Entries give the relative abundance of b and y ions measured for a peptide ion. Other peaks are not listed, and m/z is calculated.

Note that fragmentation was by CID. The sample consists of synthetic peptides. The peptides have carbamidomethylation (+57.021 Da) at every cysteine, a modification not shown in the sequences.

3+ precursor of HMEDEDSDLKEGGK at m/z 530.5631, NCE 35
204.134 20 y2
259.650 20 y5++
261.156 230 y3
269.107 260 b2
316.192 609 y6++
321.613 10 b5++
373.706 70 y7++
379.127 20 b6++
390.198 270 y4
398.149 50 b3
417.222 999 y8++
422.643 20 b7++
474.735 280 y9++
513.176 300 b4
518.293 410 y5
539.257 90 y10++
596.770 80 y11++
600.745 20 b10++
631.377 260 y6
642.219 230 b5
661.291 599 y12++
665.267 210 b11++
693.778 30 b12++
722.288 70 b13++
726.812 929 y13++
746.404 140 y7
757.246 729 b6
833.436 120 y8
844.278 50 b7
948.463 50 y9
959.305 490 b8
1072.389 160 b9
1077.506 20 y10
1192.533 20 y11
1200.484 20 b10

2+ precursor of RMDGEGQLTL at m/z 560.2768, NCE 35
233.150 160 y2
295.124 50 b5++
346.234 40 y3
403.176 20 b3
444.206 130 b8++
460.197 10 b4
494.729 999 b9++
531.314 60 y5
589.240 50 b5
774.320 140 b7
887.404 350 b8
988.452 60 b9

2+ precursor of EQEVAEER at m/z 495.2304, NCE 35
175.119 107 y1
304.162 107 y2
433.204 143 y3
486.219 999 b4
504.241 321 y4
603.310 71 y5
815.342 250 b7

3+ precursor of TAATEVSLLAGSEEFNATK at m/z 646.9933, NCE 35
244.129 75 b3
345.177 75 b4
419.701 50 y7++
433.241 50 y4
474.219 100 b5
491.727 50 y9++
527.246 75 y10++
573.288 125 b6
580.309 125 y5
583.788 125 y11++
660.320 75 b7
683.846 50 y13++
709.352 75 y6
733.380 100 y14++
773.404 150 b8
797.902 75 y15++
838.394 100 y7
848.425 225 y16++
883.944 999 y17++
886.488 150 b9
919.463 50 y18++
925.426 100 y8
957.525 50 b10
982.448 175 y9
1014.547 25 b11
1053.485 75 y10

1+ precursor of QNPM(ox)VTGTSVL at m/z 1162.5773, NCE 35
487.197 20 b4
577.319 140 y6
586.265 160 b5
676.388 20 y7
687.313 160 b6
744.334 50 b7
823.423 30 y8
845.382 370 b8
920.476 999 y9
932.414 350 b9
1031.483 939 b10

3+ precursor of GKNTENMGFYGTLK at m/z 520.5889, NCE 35
186.124 54 b2
260.197 54 y2
291.168 125 y5++
300.167 18 b3
322.654 36 b6++
361.245 54 y3
364.703 196 y6++
388.174 357 b7++
393.213 178 y7++
401.214 54 b4
416.685 268 b8++
418.266 375 y4
458.733 143 y8++
490.219 410 b9++
530.257 89 b5
571.750 125 b10++
580.276 54 y10++
581.329 820 y5
600.261 36 b11++
630.800 71 y11++
644.300 161 b6
650.785 36 b12++
687.822 54 y12++
707.327 89 b13++
728.398 464 y6
751.869 36 y13++
775.340 161 b7
785.419 999 y7
832.362 107 b8
916.460 54 y8
979.430 54 b9

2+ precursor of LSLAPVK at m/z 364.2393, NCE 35
147.113 20 y1
201.123 470 b2
264.181 20 y5++
307.697 10 y6++
314.207 40 b3
343.234 70 y3
385.245 40 b4
414.271 190 y4
527.355 999 y5
581.366 30 b6
614.387 220 y6

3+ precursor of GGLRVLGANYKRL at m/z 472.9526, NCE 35
288.203 136 y2
290.184 227 y4++
327.208 45 b7++
347.206 318 y5++
362.727 91 b8++
382.724 136 y6++
384.235 136 b4
411.235 318 y7++
416.298 590 y3
419.748 136 b9++
467.777 136 y8++
483.304 136 b5
517.311 91 y9++
579.361 545 y4
595.362 91 y10++
596.388 363 b6
643.378 500 b12++
651.904 999 y11++
653.409 590 b7
693.404 318 y5
724.446 500 b8
821.463 182 y7
838.489 182 b9

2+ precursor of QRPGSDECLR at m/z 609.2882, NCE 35
175.119 20 y1
285.167 170 b2
385.675 20 b7++
390.171 10 y6++
448.234 140 y3
465.690 20 b8++
467.208 160 y8++
522.232 30 b9++
526.273 20 b5
545.259 120 y9++
577.276 999 y4
641.300 539 b6
692.303 20 y5
770.343 70 b7
779.335 20 y6
836.357 30 y7
933.409 699 y8
1043.458 50 b9